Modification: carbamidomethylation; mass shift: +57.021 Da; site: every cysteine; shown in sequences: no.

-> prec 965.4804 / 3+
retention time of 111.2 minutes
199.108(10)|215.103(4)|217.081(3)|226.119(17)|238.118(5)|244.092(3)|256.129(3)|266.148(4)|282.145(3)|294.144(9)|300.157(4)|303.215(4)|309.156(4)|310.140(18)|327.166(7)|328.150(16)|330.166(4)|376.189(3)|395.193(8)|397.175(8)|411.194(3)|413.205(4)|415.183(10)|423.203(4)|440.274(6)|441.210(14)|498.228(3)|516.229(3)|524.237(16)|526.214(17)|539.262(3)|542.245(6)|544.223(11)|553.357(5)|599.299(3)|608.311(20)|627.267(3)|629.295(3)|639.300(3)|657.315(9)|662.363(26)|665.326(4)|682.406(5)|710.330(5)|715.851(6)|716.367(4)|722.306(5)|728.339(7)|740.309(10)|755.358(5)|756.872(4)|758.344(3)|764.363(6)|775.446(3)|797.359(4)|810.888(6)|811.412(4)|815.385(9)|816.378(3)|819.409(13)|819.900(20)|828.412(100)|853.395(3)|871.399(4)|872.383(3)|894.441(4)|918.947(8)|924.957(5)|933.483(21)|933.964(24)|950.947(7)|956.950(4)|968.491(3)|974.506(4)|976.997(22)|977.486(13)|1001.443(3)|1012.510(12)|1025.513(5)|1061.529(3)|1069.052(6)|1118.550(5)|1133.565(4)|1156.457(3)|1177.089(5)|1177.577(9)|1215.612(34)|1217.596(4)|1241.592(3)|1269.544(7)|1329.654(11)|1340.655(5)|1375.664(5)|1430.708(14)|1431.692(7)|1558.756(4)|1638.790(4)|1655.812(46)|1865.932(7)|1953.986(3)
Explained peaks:
* 303.215 = y2
* 440.274 = y3
* 553.357 = y4
* 682.406 = y5
* 974.506 = y7
* 1061.529 = y8
* 1118.550 = y9
* 1215.612 = y10
* 608.311 = y10²⁺
* 1329.654 = y11
* 665.326 = y11²⁺
* 1430.708 = y12
* 715.851 = y12²⁺
* 1558.756 = y13
* 1655.812 = y14
* 828.412 = y14²⁺
* 1865.932 = y16
* 933.483 = y16²⁺
* 976.997 = y17²⁺
* 1012.510 = y18²⁺
* 1069.052 = y19²⁺
* 1133.565 = y20²⁺
* 1177.089 = y21²⁺
* 1241.592 = y22²⁺
* 1340.655 = y24²⁺
* 215.103 = b2
* 413.205 = b4
* 542.245 = b5
* 871.399 = b8
* 599.299 = y10-H2O²⁺
* 1638.790 = y14-NH3
* 819.409 = y14-H2O²⁺
* 819.900 = y14-NH3²⁺
* 924.957 = y16-NH3²⁺
* 968.491 = y17-NH3²⁺
* 294.144 = b3-H2O
* 395.193 = b4-H2O
* 524.237 = b5-H2O
* 740.309 = b7-H2O
* 853.395 = b8-H2O
* 199.108 = internal-TP
* 217.081 = internal-ES
* 226.119 = internal-PQ
* 238.118 = internal-ASP-H2O
* 256.129 = internal-ASP
* 282.145 = internal-TPT-H2O
* 300.157 = internal-TPT
* 309.156 = internal-PQT-H2O
* 310.140 = internal-PTE-H2O
* 327.166 = internal-PQT
* 328.150 = internal-PTE
* 330.166 = internal-SEL
* 415.183 = internal-PTES
* 441.210 = internal-PQTN
* 544.223 = internal-PTESE
Candidate: (ac)-ATPTESELASPIPQTNPGSYEELHRK, near certain
Modified residues: acetylation on the N-terminus
Theoretical neutral mass: 2893.4094 Da
Precursor error: +3.4 ppm
Intensity explained: 69%
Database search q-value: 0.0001

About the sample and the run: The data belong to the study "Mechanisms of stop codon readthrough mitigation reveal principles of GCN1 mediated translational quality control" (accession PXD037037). Organisms in this study: Caenorhabditis elegans and Homo sapiens. The proteins underwent trypsin digestion. Which instrument and fragmentation? Q Exactive HF and HCD.